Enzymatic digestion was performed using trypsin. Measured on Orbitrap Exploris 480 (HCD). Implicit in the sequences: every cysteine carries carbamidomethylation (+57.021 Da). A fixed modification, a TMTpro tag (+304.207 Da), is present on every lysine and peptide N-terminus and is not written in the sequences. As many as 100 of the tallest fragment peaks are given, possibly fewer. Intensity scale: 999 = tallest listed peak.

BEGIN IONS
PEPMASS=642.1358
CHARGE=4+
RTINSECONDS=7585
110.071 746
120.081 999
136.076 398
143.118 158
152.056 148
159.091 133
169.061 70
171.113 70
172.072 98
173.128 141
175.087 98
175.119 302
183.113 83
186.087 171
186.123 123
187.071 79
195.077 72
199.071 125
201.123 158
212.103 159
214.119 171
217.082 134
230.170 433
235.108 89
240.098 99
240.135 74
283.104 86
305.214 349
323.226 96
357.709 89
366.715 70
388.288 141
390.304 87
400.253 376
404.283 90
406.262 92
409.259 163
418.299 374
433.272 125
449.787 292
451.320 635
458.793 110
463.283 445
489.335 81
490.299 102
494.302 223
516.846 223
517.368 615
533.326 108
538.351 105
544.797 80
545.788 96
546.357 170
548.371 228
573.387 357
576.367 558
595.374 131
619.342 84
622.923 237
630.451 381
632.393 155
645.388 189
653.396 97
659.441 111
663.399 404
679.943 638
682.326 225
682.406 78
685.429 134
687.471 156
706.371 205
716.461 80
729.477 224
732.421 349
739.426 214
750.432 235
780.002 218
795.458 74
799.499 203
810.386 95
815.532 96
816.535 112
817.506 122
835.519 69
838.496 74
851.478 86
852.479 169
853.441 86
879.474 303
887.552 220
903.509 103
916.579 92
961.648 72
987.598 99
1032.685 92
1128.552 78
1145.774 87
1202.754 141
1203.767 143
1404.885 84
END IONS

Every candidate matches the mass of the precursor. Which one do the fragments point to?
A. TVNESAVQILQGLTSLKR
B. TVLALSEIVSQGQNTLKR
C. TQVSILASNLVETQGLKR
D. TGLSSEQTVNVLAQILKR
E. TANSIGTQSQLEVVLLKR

D = TGLSSEQTVNVLAQILKR. Looking at matched b and y ions, we get 2 for A, 2 for B, 2 for C, 16 for D and 2 for E.

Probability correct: 99%
Labelled peaks:
175.119  y1
305.214  tag ion
406.262  b1
463.283  b2
516.846  y6(2+)
548.371  a3
573.387  y7(2+)
576.367  b3
622.923  y8(2+)
645.388  b4-18
663.399  b4
679.943  y9(2+)
729.477  y10(2+)
732.421  b5-18
750.432  b5
780.002  y11(2+)
835.519  y12-17(2+)
851.478  a6
879.474  b6
961.648  y5
1032.685  y6
1145.774  y7